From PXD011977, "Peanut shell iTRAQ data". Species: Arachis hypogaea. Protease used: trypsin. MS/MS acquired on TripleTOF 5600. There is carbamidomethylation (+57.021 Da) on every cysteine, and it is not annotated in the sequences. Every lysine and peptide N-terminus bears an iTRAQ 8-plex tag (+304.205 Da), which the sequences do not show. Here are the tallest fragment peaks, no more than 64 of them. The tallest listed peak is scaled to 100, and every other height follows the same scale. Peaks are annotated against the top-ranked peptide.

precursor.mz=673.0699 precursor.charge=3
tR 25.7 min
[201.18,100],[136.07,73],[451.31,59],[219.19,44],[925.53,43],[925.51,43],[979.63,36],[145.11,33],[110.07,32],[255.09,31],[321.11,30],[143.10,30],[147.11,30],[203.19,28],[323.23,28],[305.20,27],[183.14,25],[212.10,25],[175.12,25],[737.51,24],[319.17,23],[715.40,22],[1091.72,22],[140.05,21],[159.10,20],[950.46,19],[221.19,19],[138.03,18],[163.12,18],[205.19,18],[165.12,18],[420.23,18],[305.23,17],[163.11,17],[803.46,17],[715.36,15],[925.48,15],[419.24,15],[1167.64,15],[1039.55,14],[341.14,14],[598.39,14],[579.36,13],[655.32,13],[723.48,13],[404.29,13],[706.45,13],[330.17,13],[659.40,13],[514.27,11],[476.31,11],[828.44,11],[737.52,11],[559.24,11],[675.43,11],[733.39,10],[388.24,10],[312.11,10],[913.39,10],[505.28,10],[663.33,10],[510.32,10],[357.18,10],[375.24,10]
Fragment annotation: 175.12 y1, 375.24 y3, 715.36 y6, 828.44 y7, 925.51 y8, 1167.64 y10, 737.51 b1, 979.63 b3
Interpretation: KIEIPLPNELSR
How sure: very likely, 90%
Alternative assignments: nothing close
Modified residues: only the fixed ones
Molecular formula: C77[13C]14H157N23[15N]2O25
Monoisotopic mass: 2016.2193 Da
Measured neutral mass: 2016.188 Da
Order not fixed by the main ion series: P7-E9, L10-S11